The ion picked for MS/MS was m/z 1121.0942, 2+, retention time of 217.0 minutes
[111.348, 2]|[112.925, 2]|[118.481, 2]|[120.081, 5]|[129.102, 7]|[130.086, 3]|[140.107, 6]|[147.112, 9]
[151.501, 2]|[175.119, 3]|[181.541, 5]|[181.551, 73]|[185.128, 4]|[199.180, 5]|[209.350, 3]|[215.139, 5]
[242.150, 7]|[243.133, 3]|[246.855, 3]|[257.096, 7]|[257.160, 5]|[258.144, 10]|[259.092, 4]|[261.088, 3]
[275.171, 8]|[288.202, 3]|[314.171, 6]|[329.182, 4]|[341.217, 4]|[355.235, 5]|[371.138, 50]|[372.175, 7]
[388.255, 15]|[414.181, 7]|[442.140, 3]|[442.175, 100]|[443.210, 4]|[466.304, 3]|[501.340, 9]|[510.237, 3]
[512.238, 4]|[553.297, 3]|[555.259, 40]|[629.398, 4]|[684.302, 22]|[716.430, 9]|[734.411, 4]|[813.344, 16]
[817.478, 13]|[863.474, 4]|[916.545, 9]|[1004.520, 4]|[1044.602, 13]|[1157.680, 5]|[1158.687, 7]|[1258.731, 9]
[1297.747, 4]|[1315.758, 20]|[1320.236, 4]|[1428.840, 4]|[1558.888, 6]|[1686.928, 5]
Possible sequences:
- C(pyrocam)LNALEELGTLQVTSQILQK (fair)
Measured neutral mass: 2240.174 Da
Fragment assignments: b4 (442.175); b3 (371.138); b5 (555.259); b6 (684.302); y12 (1315.758); b7 (813.344); y3 (388.255); y9 (1044.602); y7 (817.478); y2-NH3 (258.144); y1 (147.112); y11 (1258.731); y4 (501.340); y8 (916.545); y6 (716.430); y2 (275.171); internal LQ (242.150); y10 M+1 (1158.687); internal LEE (372.175); a4 (414.181); y1-H2O (129.102); b2 (257.096); internal ALE (314.171); internal TL (215.139); y10 (1157.680); y2-H2O (257.160); internal QIL (355.235); y15 (1686.928); internal QVT (329.182); y12-H2O (1297.747); y13 (1428.840); internal ALEE (443.210); internal AL (185.128); internal LQV (341.217); y5 (629.398); internal EE (259.092); y1-NH3 (130.086); internal LE (243.133)

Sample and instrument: The study covers Escherichia coli and Homo sapiens. Sample details: strain: A549; material: cells; treatment: no fixation; dose: 1 mM labeling reagent; time: 30 min labeling; medium: Ham's F-12K with 10% FBS. Proteolysis was carried out with trypsin. Mass spectrometer: Orbitrap Eclipse. Fragmentation method: HCD.